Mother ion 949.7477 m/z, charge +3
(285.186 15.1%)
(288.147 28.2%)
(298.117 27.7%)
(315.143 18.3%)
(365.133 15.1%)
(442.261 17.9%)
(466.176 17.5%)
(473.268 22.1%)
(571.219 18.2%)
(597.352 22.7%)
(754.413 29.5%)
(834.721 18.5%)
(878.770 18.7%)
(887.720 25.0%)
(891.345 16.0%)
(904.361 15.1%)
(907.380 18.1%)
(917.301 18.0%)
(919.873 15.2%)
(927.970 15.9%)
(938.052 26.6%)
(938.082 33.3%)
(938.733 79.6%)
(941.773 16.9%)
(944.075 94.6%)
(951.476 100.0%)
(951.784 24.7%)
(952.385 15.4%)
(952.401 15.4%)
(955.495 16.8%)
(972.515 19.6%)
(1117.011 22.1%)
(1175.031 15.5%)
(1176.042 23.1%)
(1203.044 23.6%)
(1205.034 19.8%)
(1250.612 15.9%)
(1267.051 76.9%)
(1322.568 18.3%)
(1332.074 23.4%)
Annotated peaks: y(21)^2+ = 1267.051; b(2) = 315.143; b(15)^2+ = 904.361; y(22)-17^2+ = 1322.568; b(2)-17 = 298.117; b(16)-17^2+ = 952.401; precursor-17^3+ = 944.075
Potential peptides:
#1 WQEGDTYTC(cam)VVMHEALHNHYTQK (confidence 0.35)
Observed mass: 2846.221 Da

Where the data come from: The sample: organism: Macaca fascicularis; material: sperm. Protease for the digest: trypsin. Analysis was carried out on timsTOF Pro.